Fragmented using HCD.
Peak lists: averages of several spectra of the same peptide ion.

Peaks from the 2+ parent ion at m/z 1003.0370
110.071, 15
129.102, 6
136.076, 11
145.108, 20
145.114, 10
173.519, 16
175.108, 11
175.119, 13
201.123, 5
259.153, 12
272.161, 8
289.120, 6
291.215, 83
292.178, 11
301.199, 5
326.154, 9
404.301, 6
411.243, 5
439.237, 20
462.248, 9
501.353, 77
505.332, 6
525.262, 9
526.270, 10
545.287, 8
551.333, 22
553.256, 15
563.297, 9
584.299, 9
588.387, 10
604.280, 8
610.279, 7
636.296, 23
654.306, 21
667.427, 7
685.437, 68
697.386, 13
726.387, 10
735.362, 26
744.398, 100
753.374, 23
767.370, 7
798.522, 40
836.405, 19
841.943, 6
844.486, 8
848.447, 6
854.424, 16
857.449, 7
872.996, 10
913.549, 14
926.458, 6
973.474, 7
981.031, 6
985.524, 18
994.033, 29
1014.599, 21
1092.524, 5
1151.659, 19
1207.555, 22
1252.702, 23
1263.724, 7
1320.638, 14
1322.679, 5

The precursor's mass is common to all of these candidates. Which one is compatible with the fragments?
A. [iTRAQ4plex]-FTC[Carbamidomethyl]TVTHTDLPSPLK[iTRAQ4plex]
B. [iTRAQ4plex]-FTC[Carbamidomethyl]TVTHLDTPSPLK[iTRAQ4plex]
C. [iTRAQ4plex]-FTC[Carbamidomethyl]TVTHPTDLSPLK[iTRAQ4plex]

Result: A, [iTRAQ4plex]-FTC[Carbamidomethyl]TVTHTDLPSPLK[iTRAQ4plex]. Matches among the b and y ions: 20 for A, 16 for B and 13 for C.

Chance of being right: 0.99
Ions assigned:
110.071,H immonium
145.108,cleaved tag
201.123,TV internal
291.215,y1
292.178,b1
404.301,y2
439.237,TVTH internal
501.353,y3
525.262,a3
553.256,b3
588.387,y4
604.280,b9^2
636.296,b4-H2O
654.306,b4
667.427,y5-H2O
685.437,y5
735.362,b5-H2O
753.374,b5
798.522,y6
836.405,b6-H2O
848.447,y14-H2O^2
854.424,b6
857.449,y14^2
913.549,y7
973.474,b7-H2O
994.033,prec-H2O^2
1014.599,y8
1092.524,b8
1151.659,y9
1207.555,b9
1252.702,y10
1320.638,b10